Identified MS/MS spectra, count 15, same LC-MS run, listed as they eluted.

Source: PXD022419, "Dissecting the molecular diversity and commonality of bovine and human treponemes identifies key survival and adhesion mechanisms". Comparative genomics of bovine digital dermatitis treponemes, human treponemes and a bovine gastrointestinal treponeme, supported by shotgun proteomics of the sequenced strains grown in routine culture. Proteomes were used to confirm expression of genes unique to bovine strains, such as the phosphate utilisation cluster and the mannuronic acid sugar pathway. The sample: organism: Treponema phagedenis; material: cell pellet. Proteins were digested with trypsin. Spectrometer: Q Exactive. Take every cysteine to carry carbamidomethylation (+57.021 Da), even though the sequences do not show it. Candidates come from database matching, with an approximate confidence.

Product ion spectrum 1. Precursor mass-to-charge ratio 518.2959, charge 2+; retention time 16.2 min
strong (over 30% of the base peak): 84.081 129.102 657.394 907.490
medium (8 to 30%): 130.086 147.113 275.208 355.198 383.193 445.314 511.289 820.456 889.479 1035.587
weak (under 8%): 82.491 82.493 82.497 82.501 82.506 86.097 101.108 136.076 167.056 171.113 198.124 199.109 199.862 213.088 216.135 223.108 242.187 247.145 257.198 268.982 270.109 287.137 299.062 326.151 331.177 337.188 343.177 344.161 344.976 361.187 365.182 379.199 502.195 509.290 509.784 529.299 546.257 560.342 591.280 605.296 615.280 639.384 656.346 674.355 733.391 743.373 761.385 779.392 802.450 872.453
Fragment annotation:
imm K-NH3	84.081
imm L/I	86.097
a1+	101.108
y1-H2O+	129.102
y1-NH3+	130.086
imm Y	136.076
y1+	147.113
GL internal	171.113
b2-H2O+	198.124
b2-NH3+	199.109
PD internal	213.088
b2+	216.135
LK internal	242.187
y2-H2O+	257.198
PDG internal	270.109
y2+	275.208
b5-H2O++	287.137
b3-H2O+	361.187
b3+	379.199
PDGL internal	383.193
y4+	445.314
p-H2O++	509.290
p-NH3++	509.784
PDGLK internal	511.289
y5+	560.342
b5+	591.280
y6-H2O+	639.384
y6+	657.394
a7+	733.391
b7-H2O+	743.373
b7+	761.385
y7-H2O+	802.450
y7+	820.456
b8-NH3+	872.453
b8+	889.479
y8+	907.490
p+	1035.587
Peptide: KSYPDGLKK
Certainty: very high
Modified residues: none
Bonds covered: 7 of 8
Order taken from the database: G6-L7

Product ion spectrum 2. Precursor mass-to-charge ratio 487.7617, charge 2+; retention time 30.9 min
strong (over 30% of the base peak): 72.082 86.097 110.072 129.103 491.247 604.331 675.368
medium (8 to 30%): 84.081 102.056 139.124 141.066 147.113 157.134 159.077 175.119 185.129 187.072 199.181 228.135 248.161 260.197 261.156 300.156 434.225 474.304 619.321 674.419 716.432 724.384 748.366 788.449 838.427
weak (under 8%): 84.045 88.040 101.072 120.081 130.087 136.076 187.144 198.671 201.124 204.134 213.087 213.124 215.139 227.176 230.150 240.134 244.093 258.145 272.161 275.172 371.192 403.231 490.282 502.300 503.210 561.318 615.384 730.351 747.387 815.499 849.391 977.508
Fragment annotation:
imm E-H2O	84.045
imm K-NH3	84.081
imm L/I	86.097
imm E	102.056
y1-H2O+	129.103
y1-NH3+	130.087
y1+	147.113
LA-CO internal	157.134
a2+	159.077
LA internal	185.129
b2+	187.072
LGG internal	228.135
y2-H2O+	230.150
GGE internal	244.093
y2+	248.161
a3+	272.161
b3+	300.156
b4+	371.192
y4+	434.225
y5+	491.247
y6+	604.331
y7+	675.368
y8+	788.449
Peptide: GELALGGETK
Certainty: very high
Modified residues: none
Bonds covered: 7 of 9
Order taken from the database: G1-E2, G7-E8
Probably mixed in: EKLITKEEAIMR (3+), giving y1+ 175.119, b2+ 258.145, y4+ 490.282, y5+ 619.321, y6+ 748.366, y8+ 977.508

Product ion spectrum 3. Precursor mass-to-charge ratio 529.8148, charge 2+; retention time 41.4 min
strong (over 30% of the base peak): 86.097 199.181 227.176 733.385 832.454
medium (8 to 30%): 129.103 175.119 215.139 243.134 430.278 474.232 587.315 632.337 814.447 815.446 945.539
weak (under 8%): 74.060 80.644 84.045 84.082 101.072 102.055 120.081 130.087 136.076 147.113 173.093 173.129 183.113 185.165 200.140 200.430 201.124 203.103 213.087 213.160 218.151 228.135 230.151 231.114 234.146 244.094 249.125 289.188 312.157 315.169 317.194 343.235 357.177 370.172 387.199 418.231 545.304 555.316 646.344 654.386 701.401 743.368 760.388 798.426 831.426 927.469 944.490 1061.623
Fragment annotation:
imm T	74.060
imm L/I	86.097
VT-CO internal	173.129
y1+	175.119
VT-H2O internal	183.113
LV-CO internal	185.165
a2+	199.181
VT internal	201.124
LV internal	213.160
b2+	227.176
y3+	317.194
y4+	430.278
y5+	545.304
y6+	632.337
y7+	733.385
y8-H2O+	814.447
y8+	832.454
y9+	945.539
Peptide: ILVTSDLAAR
Certainty: very high
Modified residues: none
Bonds covered: 8 of 9
Order taken from the database: none
Probably mixed in: TKLPDVTANDLEAAK (3+), giving y1+ 147.113, y2+ 218.151, b2+ 230.151, y3+ 289.188, b3+ 343.235, y4+ 418.231, b5+ 555.316, y6+ 646.344, b6+ 654.386, y7+ 760.388, y8+ 831.426

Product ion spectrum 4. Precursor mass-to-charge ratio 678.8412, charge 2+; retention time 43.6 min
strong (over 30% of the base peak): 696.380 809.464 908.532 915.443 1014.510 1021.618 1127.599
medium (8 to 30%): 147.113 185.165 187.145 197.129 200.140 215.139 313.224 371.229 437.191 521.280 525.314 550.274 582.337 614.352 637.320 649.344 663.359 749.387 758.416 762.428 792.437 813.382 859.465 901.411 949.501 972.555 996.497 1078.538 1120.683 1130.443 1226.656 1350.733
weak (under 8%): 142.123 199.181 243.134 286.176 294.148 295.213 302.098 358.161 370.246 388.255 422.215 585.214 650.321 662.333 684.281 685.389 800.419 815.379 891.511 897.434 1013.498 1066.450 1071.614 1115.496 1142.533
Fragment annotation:
y1+	147.113
a2+	187.145
b2-H2O+	197.129
b2+	215.139
y2+	294.148
y4+	521.280
y5+	650.321
y6-CH4SO+	749.387
y6+	813.382
y8-CH4SO+	949.501
y8+	1013.498
y9-CH4SO+	1078.538
y9+	1142.533
Peptide: LTESLYENIM(ox)K
Certainty: high
Modified residues: oxidation on M10
Bonds covered: 7 of 10
Order taken from the database: L1-T2, S4-L5, N8-I9
Probably mixed in: AKIETAADDVLVINGHQIK (3+), giving b2+ 200.140, b3+ 313.224, y3+ 388.255, y4+ 525.314, y5+ 582.337, b6+ 614.352, b7+ 685.389, y6+ 696.380, b8+ 800.419, y7+ 809.464, y8+ 908.532, b9+ 915.443, b10+ 1014.510, y9+ 1021.618, y10+ 1120.683, b11+ 1127.599, b12+ 1226.656, y12+ 1350.733

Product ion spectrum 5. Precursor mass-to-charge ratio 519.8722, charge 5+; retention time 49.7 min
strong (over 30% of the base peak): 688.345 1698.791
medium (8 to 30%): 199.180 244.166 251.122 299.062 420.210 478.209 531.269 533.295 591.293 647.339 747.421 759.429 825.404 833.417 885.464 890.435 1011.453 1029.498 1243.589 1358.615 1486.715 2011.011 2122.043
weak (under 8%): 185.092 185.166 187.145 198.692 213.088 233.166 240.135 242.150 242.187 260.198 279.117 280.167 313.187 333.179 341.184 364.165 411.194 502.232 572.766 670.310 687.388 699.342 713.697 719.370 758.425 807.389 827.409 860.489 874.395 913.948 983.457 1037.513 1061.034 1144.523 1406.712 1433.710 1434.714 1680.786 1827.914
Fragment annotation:
b2-H2O+	213.088
IQ internal	242.150
IK internal	242.187
IQA internal	313.187
KPD internal	341.184
y3+	364.165
y4+	478.209
y10++	572.766
y5+	591.293
PDKDVD internal	670.310
y6+	688.345
y19+++	713.697
y7+	825.404
y16++	913.948
y9+	1029.498
y19-H2O++	1061.034
y10+	1144.523
y11+	1243.589
y12+	1358.615
y13+	1486.715
y15-H2O+	1680.786
y15+	1698.791
y18+	2011.011
y19-NH3+	2122.043
Peptide: ETIIQAIKPDKDVDGFHPLNCGK
Certainty: very high
Modified residues: only the fixed ones
Bonds covered: 14 of 22
Order taken from the database: E1-I4, A6-I7, P9-D10, G15-F16, C21-K23
Probably mixed in: FGWNISADK (2+), giving y3+ 333.179, y4+ 420.210, y5+ 533.295, y6+ 647.339, y7+ 833.417, y8+ 890.435

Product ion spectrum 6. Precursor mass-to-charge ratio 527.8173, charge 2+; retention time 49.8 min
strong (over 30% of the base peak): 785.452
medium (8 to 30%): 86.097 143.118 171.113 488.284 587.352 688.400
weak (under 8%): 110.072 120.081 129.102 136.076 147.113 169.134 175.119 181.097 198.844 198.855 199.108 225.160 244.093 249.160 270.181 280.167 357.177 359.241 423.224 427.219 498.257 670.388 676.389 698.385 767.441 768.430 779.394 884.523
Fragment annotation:
imm L/I	86.097
a2+	143.118
b2+	171.113
y1+	175.119
PT-H2O internal	181.097
PT internal	199.108
b3+	270.181
y3+	359.241
PTVE internal	427.219
y4+	488.284
PTVEA internal	498.257
y5+	587.352
y6-H2O+	670.388
y6+	688.400
y7-NH3+	768.430
y7+	785.452
y8+	884.523
Peptide: GIVPTVEALR
Certainty: very high
Modified residues: none
Bonds covered: 7 of 9
Order taken from the database: G1-I2, A8-L9

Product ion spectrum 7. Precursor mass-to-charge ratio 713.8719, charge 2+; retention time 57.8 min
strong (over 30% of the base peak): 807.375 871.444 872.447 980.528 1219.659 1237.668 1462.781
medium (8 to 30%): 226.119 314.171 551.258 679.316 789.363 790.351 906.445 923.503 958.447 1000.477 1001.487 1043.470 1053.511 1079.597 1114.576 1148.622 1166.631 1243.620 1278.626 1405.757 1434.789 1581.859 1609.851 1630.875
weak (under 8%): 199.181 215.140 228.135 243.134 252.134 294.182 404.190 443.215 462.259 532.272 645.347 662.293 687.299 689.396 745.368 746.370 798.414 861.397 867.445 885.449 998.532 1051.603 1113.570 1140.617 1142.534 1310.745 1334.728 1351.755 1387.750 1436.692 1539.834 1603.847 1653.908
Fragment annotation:
b3+	314.171
y5+	645.347
y7+	871.444
y8+	1000.477
y9+	1113.570
Peptide: ALELEPENGWIR
Certainty: high
Modified residues: none
Bonds covered: 4 of 11
Order taken from the database: A1-E3, P6-E7, N8-R12
Probably mixed in: LSFVDHVSLPSPDDVANAEK (3+), giving y5+ 532.272, y7+ 746.370, b7+ 798.414, y8+ 861.397, b8+ 885.449, y9+ 958.447, b9+ 998.532, y11+ 1142.534

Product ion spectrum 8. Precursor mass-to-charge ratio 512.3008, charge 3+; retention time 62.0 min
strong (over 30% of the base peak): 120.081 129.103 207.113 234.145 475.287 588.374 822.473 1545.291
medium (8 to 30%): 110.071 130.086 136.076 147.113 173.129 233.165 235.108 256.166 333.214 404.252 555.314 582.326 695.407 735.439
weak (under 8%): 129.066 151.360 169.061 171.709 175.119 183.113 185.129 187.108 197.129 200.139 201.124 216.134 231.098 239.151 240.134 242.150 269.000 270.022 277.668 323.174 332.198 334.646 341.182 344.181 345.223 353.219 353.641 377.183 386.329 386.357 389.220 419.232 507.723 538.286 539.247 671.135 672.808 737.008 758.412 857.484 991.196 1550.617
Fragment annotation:
b2-H2O++	120.081
y1-H2O+	129.103
y1-NH3+	130.086
y1+	147.113
LS-CO internal	173.129
LS-H2O internal	183.113
IA internal	185.129
VS internal	187.108
LS internal	201.124
SF-CO internal	207.113
y2-H2O+	216.134
TE internal	231.098
y2+	234.145
SF internal	235.108
b2-H2O+	239.151
b2-NH3+	240.134
AAV internal	242.150
IAA internal	256.166
FIA internal	332.198
y3+	333.214
b3-NH3+	341.182
TEL internal	344.181
y4+	404.252
SFIA internal	419.232
y5+	475.287
b5-H2O+	582.326
y6+	588.374
b6-H2O+	695.407
y7+	735.439
y8+	822.473
Peptide: QKTELLSFIAAVSK
Certainty: very high
Modified residues: none
Bonds covered: 8 of 13
Order taken from the database: Q1-L6

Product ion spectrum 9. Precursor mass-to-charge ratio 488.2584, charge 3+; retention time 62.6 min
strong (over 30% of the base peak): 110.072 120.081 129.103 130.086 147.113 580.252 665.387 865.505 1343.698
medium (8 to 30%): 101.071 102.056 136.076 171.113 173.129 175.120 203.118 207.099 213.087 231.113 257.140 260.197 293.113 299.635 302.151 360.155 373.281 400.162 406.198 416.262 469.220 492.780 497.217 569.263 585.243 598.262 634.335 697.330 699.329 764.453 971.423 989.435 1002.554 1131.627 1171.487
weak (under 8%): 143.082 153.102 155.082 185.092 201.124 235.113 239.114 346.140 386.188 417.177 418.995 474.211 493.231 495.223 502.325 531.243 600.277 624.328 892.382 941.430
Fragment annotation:
imm E	102.056
imm H	110.072
imm F	120.081
y1-H2O+	129.103
y1-NH3+	130.086
imm Y	136.076
y1+	147.113
a2+	171.113
TV-CO internal	173.129
PD-CO internal	185.092
TV internal	201.124
PD internal	213.087
HT internal	239.114
y2+	260.197
YE internal	293.113
b5++	299.635
PDF internal	360.155
y3+	373.281
DFH internal	400.162
YEL internal	406.198
y8-H2O++	492.780
TVYE internal	493.231
PDFH internal	497.217
y4+	502.325
b5-H2O+	580.252
b5+	598.262
y5+	665.387
PDFHTV internal	697.330
y6+	764.453
y7+	865.505
y8+	1002.554
y9-H2O+	1131.627
y11-H2O+	1343.698
Peptide: TPDFHTVYELLK
Certainty: very high
Modified residues: none
Bonds covered: 8 of 11
Order taken from the database: T1-F4

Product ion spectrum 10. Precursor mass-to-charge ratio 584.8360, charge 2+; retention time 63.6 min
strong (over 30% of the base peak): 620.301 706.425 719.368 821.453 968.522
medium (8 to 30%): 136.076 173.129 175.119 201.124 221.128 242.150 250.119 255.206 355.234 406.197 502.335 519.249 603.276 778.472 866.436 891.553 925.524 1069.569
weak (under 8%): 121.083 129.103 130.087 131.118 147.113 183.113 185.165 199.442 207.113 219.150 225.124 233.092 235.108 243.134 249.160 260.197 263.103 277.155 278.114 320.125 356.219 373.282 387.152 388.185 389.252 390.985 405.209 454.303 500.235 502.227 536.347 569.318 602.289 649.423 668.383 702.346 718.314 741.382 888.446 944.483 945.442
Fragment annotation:
y1-H2O+	129.103
y1-NH3+	130.087
imm Y	136.076
y1+	147.113
a2+	250.119
y2+	260.197
b2+	278.114
y3+	373.282
b4-H2O+	502.227
y4+	536.347
y5+	649.423
y6+	778.472
y7+	891.553
Peptide: NYIELYILK
Certainty: high
Modified residues: none
Bonds covered: 7 of 8
Order taken from the database: N1-Y2
Probably mixed in: IQIVGDDFFVTNTER (3+), giving y1+ 175.119, b2+ 242.150, b3+ 355.234, y3+ 405.209, b4+ 454.303, y5+ 620.301, y6+ 719.368, b7+ 741.382, y7+ 866.436, b8+ 888.446

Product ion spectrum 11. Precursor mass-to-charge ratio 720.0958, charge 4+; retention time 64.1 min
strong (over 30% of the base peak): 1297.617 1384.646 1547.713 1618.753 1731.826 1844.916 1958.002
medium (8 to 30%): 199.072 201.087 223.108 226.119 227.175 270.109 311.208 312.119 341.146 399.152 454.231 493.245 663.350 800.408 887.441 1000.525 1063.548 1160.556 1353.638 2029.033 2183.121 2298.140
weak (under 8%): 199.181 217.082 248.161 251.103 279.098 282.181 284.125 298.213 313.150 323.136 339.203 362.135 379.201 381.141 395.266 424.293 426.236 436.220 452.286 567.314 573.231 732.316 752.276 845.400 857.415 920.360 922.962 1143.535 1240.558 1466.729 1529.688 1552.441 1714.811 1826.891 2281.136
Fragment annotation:
ES-H2O internal	199.072
II-CO internal	199.181
b2+	201.087
ES internal	217.082
SY-CO internal	223.108
GPA internal	226.119
II internal	227.175
y2+	248.161
SY internal	251.103
DGP internal	270.109
YD internal	279.098
PAI internal	282.181
AII internal	298.213
b3-H2O+	312.119
GPAI internal	339.203
DGPA internal	341.146
y3+	379.201
PAII internal	395.266
b4-H2O+	399.152
y4+	493.245
y6+	663.350
b7+	752.276
y7+	800.408
y15-H2O++	857.415
y8+	887.441
b9+	920.360
y16++	922.962
y9+	1000.525
y19++	1063.548
y10-NH3+	1143.535
y10+	1160.556
y11+	1297.617
y12+	1384.646
y13-H2O+	1529.688
y13+	1547.713
y14+	1618.753
y15-NH3+	1714.811
y15+	1731.826
y16-H2O+	1826.891
y16+	1844.916
y17+	1958.002
y18+	2029.033
y20+	2183.121
y21+	2298.140
Peptide: EAESYDGPAIIIAYSHCISHGINMTK
Certainty: very high
Modified residues: only the fixed ones
Bonds covered: 20 of 25
Order taken from the database: E1-A2, E3-Y5, G21-I22, T25-K26

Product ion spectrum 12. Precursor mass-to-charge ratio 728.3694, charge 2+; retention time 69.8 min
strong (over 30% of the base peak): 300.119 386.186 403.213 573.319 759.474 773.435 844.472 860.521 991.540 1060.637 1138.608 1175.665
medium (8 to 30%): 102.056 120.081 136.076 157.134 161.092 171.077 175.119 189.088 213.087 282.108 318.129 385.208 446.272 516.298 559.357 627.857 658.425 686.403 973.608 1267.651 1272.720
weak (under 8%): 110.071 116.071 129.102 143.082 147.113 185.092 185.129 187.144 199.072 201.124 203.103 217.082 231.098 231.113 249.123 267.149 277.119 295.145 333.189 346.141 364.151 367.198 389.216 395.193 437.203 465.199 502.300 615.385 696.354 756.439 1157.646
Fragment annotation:
imm E	102.056
imm F	120.081
a2+	161.092
b2-H2O+	171.077
y1+	175.119
b2+	189.088
SE-H2O internal	199.072
SL internal	201.124
SE internal	217.082
EF-CO internal	249.123
FF-CO internal	267.149
EF internal	277.119
FF internal	295.145
b3-H2O+	300.119
b3+	318.129
SEF-H2O internal	346.141
SEF internal	364.151
y3-NH3+	386.186
y3+	403.213
a4+	437.203
b4+	465.199
y4+	516.298
y5+	573.319
y6+	686.403
y7+	773.435
y8+	844.472
y9+	991.540
y10+	1138.608
y11+	1267.651
Peptide: TSEFFASLGIPMR
Certainty: very high
Modified residues: none
Bonds covered: 10 of 12
Order taken from the database: T1-S2, P11-M12
Probably mixed in: ALPDSLTTVLLSAR (2+), giving b2+ 185.129, y3+ 333.189, y4+ 446.272, y5+ 559.357, y6+ 658.425, y7+ 759.474, y8+ 860.521, y9+ 973.608, y10+ 1060.637, y11+ 1175.665, y12+ 1272.720

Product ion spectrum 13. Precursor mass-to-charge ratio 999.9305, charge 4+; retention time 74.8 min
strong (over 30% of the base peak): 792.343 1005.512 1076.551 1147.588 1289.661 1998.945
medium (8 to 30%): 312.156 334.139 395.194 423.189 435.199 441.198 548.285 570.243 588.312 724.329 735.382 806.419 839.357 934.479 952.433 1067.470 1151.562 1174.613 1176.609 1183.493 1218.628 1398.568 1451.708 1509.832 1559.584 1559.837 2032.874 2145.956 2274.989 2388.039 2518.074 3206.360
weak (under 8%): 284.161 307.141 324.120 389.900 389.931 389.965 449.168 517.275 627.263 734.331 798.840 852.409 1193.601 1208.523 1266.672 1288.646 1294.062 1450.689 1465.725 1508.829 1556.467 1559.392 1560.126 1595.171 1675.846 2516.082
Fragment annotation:
PDV internal	312.156
b3+	334.139
EPDV internal	441.198
b4+	449.168
PDVEE internal	570.243
PDVEEG internal	627.263
b6+	724.329
y7+	792.343
b7+	839.357
b8+	952.433
b9+	1067.470
b22-NH3++	1294.062
b12+	1398.568
b17+	2032.874
b18+	2145.956
b19+	2274.989
Peptide: ADFDKFDIDDTDKTFEELENQSEANSAEPDVEEGF
Certainty: high
Modified residues: none
Bonds covered: 11 of 34
Order taken from the database: A1-F3, K5-F6, D10-D12, K13-E17, N20-E28, P29-F35
Probably mixed in: GHFSYAATQNMTTEGIAAAAAQAFANVER (3+), giving y4+ 517.275, y5+ 588.312, y6+ 735.382, y7+ 806.419, y8+ 934.479, y9+ 1005.512, y10+ 1076.551, y11+ 1147.588, y12+ 1218.628, y13+ 1289.661

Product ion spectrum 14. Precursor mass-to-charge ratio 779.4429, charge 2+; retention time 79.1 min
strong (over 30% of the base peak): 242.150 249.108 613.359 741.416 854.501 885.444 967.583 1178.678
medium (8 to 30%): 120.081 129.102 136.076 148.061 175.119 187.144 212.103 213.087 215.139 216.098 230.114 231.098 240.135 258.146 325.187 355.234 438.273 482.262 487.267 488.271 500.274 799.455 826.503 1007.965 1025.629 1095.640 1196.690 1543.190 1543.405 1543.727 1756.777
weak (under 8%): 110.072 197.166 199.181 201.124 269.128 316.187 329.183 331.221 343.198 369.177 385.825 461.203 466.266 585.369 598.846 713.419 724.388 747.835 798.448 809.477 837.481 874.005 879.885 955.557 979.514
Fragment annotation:
y1+	148.061
TI-CO internal	187.144
QT-H2O internal	212.103
TI internal	215.139
QT internal	230.114
y2-H2O+	231.098
b2-H2O+	240.135
LQ internal	242.150
y2+	249.108
b2+	258.146
TIT internal	316.187
LQT-H2O internal	325.187
LQT internal	343.198
ILQ internal	355.234
b3-H2O+	369.177
b4-H2O+	482.262
b4+	500.274
b10++	598.846
b5+	613.359
a6+	713.419
b6-NH3+	724.388
b6+	741.416
y7-H2O+	799.455
a7+	826.503
b7-NH3+	837.481
b7+	854.501
b8+	967.583
b9+	1095.640
b10-H2O+	1178.678
b10+	1196.690
Peptide: KEEILQILQTITE
Certainty: very high
Modified residues: none
Bonds covered: 10 of 12
Order taken from the database: K1-E2, E3-I4

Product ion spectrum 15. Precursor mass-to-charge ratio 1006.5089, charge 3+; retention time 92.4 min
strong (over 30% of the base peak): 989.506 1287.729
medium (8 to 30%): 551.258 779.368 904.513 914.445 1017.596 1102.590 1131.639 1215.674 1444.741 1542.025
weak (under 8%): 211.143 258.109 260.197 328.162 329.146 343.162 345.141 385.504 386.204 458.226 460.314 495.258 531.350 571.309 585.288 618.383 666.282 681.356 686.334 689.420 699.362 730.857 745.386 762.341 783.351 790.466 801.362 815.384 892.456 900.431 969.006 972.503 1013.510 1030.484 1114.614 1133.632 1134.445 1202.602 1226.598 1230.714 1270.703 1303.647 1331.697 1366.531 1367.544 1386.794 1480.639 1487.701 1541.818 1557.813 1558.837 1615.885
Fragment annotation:
LP internal	211.143
QE internal	258.109
QEA internal	329.146
LND internal	343.162
b3+	386.204
y8++	495.258
y4+	551.258
y5+	666.282
b6-H2O+	681.356
b6+	699.362
b13++	730.857
y6-NH3+	762.341
y6+	779.368
y7+	892.456
y8+	989.506
b9-H2O+	1030.484
y9+	1102.590
y10+	1215.674
y12+	1444.741
y13+	1557.813
Peptide: EKQEAIDYANANLLNDILPILDNFDR
Certainty: high
Modified residues: none
Bonds covered: 11 of 25
Order taken from the database: E1-Q3, E4-I6, D7-L13, N15-D16, N23-R26